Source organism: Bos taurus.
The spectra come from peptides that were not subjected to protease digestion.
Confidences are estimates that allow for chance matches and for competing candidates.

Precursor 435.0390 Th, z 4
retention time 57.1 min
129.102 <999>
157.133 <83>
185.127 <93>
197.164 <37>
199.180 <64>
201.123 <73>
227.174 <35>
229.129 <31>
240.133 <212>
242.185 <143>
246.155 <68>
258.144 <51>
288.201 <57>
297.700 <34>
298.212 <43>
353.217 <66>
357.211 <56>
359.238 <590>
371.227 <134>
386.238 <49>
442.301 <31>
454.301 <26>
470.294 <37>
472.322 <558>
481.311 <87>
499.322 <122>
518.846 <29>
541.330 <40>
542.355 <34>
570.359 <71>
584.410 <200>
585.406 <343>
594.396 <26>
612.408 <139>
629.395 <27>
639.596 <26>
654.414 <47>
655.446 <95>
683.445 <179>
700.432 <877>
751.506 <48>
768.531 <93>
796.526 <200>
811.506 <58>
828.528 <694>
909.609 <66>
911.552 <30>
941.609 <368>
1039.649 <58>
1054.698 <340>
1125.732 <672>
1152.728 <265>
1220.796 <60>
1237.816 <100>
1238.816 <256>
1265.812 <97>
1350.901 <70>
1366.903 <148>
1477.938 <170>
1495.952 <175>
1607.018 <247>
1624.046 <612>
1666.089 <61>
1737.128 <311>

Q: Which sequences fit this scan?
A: LKEKIALLKDLLLRA
ID confidence: 99%
Runners-up: nothing close

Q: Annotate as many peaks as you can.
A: internal IA-CO = 157.133 | internal IA = 185.127 | internal LL-CO = 199.180 | internal LL = 227.174 | y2-NH3 = 229.129 | internal KE-H2O = 240.133 | b2 = 242.185 | y2 = 246.155 | internal KE = 258.144 | b5-H2O++ = 297.700 | internal IAL = 298.212 | b3-H2O = 353.217 | internal LKD = 357.211 | y3 = 359.238 | b3 = 371.227 | internal KEK = 386.238 | internal LLKD = 470.294 | y4 = 472.322 | b4-H2O = 481.311 | b4 = 499.322 | y9-H2O++ = 518.846 | a5 = 584.410 | y5 = 585.406 | b5-H2O = 594.396 | b5 = 612.408 | a6 = 655.446 | b6 = 683.445 | y6 = 700.432 | a7 = 768.531 | b7 = 796.526 | y7-NH3 = 811.506 | y7 = 828.528 | b8 = 909.609 | y8 = 941.609 | y9 = 1054.698 | y10 = 1125.732 | b10 = 1152.728 | y11-H2O = 1220.796 | a11 = 1237.816 | y11 = 1238.816 | b11 = 1265.812 | y12 = 1366.903 | y13-H2O = 1477.938 | y13 = 1495.952 | y14-NH3 = 1607.018 | y14 = 1624.046 | parent = 1737.128

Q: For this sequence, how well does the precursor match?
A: The theoretical m/z is 435.0395, which gives an error of -1.1 ppm.

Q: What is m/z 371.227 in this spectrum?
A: m/z 371.227: b3, the first 3 residues (LKE), charge 1+.